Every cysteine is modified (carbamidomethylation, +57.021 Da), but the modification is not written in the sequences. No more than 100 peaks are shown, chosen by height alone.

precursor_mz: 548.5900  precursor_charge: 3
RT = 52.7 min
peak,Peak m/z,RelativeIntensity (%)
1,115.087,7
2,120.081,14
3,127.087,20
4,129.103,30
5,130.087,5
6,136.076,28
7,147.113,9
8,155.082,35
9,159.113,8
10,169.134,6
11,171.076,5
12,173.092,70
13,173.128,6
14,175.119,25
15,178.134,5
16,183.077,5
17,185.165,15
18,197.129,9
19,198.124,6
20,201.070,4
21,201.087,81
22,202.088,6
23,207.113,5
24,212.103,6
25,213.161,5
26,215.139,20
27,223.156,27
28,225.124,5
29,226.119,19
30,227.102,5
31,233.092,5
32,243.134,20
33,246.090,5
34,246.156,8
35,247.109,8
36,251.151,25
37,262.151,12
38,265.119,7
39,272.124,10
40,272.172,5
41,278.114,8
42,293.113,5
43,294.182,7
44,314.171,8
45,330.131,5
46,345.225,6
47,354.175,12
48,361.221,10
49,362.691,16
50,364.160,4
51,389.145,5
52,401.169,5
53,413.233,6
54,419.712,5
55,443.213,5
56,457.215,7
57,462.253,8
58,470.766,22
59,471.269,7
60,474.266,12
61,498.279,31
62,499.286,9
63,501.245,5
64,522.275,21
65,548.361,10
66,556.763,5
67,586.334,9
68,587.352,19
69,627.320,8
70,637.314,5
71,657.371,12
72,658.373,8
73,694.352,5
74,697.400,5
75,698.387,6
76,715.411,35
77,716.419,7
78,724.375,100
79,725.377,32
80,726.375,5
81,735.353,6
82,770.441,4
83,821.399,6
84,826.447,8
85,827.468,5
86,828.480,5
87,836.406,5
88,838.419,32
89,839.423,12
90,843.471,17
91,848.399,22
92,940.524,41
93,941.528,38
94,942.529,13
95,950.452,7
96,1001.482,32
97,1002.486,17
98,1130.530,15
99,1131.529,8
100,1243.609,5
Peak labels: y1 +R = 175.119; y2 +S = 262.151; y3 +V = 361.221; y4 +H = 498.279; y5 +E = 627.320; y6 +P = 724.375; y6(2+) = 362.691; y7 +N = 838.419; y7(2+) = 419.712; y8 +Y = 1001.482; y8(2+) = 501.245; y9 +E = 1130.530; y10 +L = 1243.609; b2 +AE = 201.087; b3 +A = 272.124; b4 +E = 401.169; y6-NH3(2+) = 354.175; y9-H2O(2+) = 556.763; b2-H2O = 183.077; a2 = 173.092; int(NP) = 212.103; int(EL-CO) = 215.139; int(EL-H2O) = 225.124; int(PE) = 227.102; int(EL) = 243.134; int(EY-CO) = 265.119; int(YN) = 278.114; int(EY) = 293.113; int(AEL) = 314.171; int(EAE) = 330.131; int(PEH) = 364.160; int(EAEL) = 443.213; immonium Y = 136.076; b2 isotope = 202.088; y4 isotope = 499.286; y6 isotope = 725.377; y6 2nd isotope = 726.375; y7 isotope = 839.423; y8 isotope = 1002.486; y9 isotope = 1131.529
Top candidate: AEAELEYNPEHVSR - 90%
Modifications: none; Molecular formula: C70H106N20O26; Monoisotopic mass: 1642.7587 Da; Bond coverage: 12 of 13; Species: Homo sapiens

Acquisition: Taxon: Homo sapiens. Sample details: material: colon mucosa biopsy (sigmoid); clinical group: ulcerative colitis (non-inflamed tissue); method: nanoLC C18, Q Exactive Plus, positive DDA, label-free. The fragmentation method was HCD.